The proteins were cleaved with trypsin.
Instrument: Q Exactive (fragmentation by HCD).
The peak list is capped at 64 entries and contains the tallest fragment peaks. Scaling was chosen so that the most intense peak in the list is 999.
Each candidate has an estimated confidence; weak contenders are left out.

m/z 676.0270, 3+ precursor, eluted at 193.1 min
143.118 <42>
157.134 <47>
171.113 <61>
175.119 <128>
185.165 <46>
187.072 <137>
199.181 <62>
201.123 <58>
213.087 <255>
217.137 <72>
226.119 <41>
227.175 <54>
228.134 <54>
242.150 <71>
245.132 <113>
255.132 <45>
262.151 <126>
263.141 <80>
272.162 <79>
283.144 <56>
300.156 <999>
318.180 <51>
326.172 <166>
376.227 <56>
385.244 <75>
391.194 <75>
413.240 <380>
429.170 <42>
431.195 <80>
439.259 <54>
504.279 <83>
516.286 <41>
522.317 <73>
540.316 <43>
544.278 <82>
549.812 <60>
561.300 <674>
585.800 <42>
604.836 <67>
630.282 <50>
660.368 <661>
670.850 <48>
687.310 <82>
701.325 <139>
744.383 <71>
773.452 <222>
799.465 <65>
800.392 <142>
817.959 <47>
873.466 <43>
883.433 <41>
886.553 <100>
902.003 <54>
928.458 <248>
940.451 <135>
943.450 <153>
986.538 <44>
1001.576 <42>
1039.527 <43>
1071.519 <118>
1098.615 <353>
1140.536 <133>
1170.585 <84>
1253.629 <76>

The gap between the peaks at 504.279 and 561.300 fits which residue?
The distance between the peaks is 57.021, which fits the residue mass of glycine (G), 57.021.

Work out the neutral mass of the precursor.
Take the m/z, subtract 1.00728, multiply what remains by 3, and you get 2025.059 Da.

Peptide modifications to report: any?
Yes, modified as follows: carbamidomethylation on C5.

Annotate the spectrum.
175.119 is y1; 262.151 is y2; 391.194 is y3; 504.279 is y4; 561.300 is y5; 660.368 is y6; 773.452 is y7; 1098.615 is y10; 549.812 is y10^2; 171.113 is b2; 242.150 is b3; 701.325 is b7; 800.392 is b8; 928.458 is b9; 1140.536 is b11; 1253.629 is b12; 544.278 is y5-NH3; 604.836 is y11-H2O^2; 143.118 is a2; 187.072 is internal DA; 199.181 is internal LI-CO; 213.087 is internal PD; 226.119 is internal QP; 227.175 is internal LI; 228.134 is internal VQ; 300.156 is internal GIE; 326.172 is internal PDL; 439.259 is internal PDLI

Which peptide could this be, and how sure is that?
LGAIC(+57.02)DAVQPDLIVGIESR
How sure: secure, 99%

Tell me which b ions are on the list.
b2, b3, b7, b8, b9, b11 and b12.

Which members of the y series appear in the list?
y1, y2, y3, y4, y5, y6, y7 and y10.